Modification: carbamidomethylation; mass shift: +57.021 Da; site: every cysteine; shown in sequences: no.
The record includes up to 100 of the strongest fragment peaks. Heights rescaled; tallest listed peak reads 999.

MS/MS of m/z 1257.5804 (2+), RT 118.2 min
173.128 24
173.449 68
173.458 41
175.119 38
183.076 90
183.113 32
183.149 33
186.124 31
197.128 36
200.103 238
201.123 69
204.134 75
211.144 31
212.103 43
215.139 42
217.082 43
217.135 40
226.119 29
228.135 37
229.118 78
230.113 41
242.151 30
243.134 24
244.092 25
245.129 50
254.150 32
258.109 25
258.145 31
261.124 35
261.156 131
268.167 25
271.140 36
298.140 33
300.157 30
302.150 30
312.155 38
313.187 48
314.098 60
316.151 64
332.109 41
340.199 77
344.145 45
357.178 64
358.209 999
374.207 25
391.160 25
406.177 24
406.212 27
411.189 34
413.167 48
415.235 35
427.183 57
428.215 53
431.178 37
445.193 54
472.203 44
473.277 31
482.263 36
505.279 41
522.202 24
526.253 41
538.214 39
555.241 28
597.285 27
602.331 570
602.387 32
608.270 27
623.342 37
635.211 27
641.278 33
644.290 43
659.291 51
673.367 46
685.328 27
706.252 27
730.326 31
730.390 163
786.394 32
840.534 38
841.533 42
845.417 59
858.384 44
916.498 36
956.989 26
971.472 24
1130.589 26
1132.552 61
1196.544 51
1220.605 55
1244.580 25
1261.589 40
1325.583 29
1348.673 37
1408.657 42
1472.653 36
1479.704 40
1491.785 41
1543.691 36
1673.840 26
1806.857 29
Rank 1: AQLDDTVDLAFEGFM[Oxidation]DGAPFPGGK
Estimated probability: 99%
Modified residues: oxidation on M15
Calculated mass: 2513.1421 Da
Share of listed intensity explained: 69%
Backbone bonds with an ion: 17 of 23
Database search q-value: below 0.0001
Source protein: Trigger factor (tig, Q8R5Z2)
Residues: 159-182
Precursor neutral mass: 2513.146 Da
Peak labels:
173.128  internal-TV-CO
183.076  b2-NH3
183.113  internal-TV-H2O
186.124  y2-H2O
200.103  b2
201.123  internal-TV
204.134  y2
212.103  internal-PGG
217.082  internal-DT
217.135  internal-PF-CO
226.119  internal-GAP
229.118  internal-LD
242.151  internal-QL
244.092  internal-DGA
245.129  internal-PF
261.156  y3
298.140  internal-DTV-H2O
300.157  internal-DLA
302.150  internal-FPG
313.187  b3
314.098  internal-DDT-H2O
316.151  internal-DTV
332.109  internal-DDT
340.199  y4-H2O
344.145  internal-LDD
357.178  internal-QLD
358.209  y4
411.189  b4-NH3
428.215  b4
431.178  internal-DDTV
445.193  internal-LDDT
472.203  internal-QLDD
505.279  y5
602.331  y6
644.290  b6
673.367  y7
730.390  y8
845.417  y9
858.384  b8
971.472  b9
1132.552  y12-CH4SO
1196.544  y12
1261.589  y13-CH4SO
1325.583  y13
1408.657  y14-CH4SO
1472.653  y14
1543.691  y15

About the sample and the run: The material is from Fusobacterium nucleatum subsp. nucleatum ATCC 23726. Sample details: strain: ATCC 23726; material: cells; genome: NZ_CP028109.1. The proteins had been digested by trypsin. Tandem mass spectra were obtained on Orbitrap Fusion by means of HCD fragmentation.